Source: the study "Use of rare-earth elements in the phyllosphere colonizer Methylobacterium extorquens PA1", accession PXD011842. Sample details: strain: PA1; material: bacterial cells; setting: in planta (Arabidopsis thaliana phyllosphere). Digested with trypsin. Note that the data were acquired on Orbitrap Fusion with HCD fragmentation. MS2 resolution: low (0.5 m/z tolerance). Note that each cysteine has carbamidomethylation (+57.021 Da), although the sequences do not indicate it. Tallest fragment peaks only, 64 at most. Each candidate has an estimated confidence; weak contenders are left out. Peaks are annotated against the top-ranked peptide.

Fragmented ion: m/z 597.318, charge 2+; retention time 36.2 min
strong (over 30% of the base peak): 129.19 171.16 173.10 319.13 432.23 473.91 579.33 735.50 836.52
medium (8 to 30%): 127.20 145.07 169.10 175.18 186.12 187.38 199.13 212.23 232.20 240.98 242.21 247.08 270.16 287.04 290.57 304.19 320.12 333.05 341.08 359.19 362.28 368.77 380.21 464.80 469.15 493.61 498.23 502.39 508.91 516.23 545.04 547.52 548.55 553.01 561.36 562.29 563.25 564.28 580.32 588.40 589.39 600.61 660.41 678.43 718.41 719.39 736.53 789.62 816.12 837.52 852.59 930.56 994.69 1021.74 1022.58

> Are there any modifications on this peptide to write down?
None to report.

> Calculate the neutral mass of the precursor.
Neutral mass: 1192.621 Da; formula: (m/z − 1.00728) × 2.

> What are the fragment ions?
175.18 y1, 232.20 y2, 319.13 y3, 432.23 y4, 579.33 y5, 678.43 y6, 735.50 y7, 836.52 y8, 173.10 b2, 516.23 b6, 561.36 y5-18, 660.41 y6-18, 718.41 y7-17, 473.91 y9-18^2, 212.23 b3-18, 341.08 b4-17, 498.23 b6-18, 145.07 a2, 562.29 y5-17 or y11^2, 588.40 precursor-18^2, 580.32 y5 iso1, 736.53 y7 iso1, 837.52 y8 iso1

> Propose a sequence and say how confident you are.
ATGQTGVFISGR
Posterior probability: 99%

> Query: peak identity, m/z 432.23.
The peak at m/z 432.23 is the ion y4, which here means the last 4 residues (ISGR), charge 1+.

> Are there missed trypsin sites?
No missed sites.

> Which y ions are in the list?
y1, y2, y3, y4, y5, y6, y7 and y8.